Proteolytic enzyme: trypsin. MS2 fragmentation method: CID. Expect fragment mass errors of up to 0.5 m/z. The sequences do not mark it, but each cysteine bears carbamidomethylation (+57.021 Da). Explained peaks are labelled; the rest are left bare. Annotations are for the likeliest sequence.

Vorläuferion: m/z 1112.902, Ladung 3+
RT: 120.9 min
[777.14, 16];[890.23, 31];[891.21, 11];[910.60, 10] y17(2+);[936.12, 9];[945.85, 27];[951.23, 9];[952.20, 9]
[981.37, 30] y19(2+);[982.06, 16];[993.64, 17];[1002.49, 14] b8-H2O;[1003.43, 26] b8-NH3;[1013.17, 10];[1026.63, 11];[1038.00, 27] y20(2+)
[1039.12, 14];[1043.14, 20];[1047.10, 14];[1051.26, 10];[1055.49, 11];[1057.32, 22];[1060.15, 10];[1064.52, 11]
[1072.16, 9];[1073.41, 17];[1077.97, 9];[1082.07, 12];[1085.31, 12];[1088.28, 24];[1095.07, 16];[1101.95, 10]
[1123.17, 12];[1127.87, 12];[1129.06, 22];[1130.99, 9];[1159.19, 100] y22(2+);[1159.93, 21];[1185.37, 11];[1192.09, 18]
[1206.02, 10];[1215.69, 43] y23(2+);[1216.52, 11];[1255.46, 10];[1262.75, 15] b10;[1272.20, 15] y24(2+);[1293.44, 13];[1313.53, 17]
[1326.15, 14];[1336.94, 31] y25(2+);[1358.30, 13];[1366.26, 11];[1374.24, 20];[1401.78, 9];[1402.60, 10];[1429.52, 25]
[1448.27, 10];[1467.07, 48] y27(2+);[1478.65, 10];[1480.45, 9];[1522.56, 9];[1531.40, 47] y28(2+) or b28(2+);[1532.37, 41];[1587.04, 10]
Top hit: QFEMEELILELAAQVLEDKGVGFGLVDSEK
Posterior probability: 0.90
Modified residues: none
Elemental formula: C149H238N34O50S
Monoisotopic mass: 3335.6847 Da
Intensity explained: 35%
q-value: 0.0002
Precursor neutral mass: 3335.684 Da
Order not fixed by the main ion series: Q1-E3, M4-E5, L9-E10, Q14-K30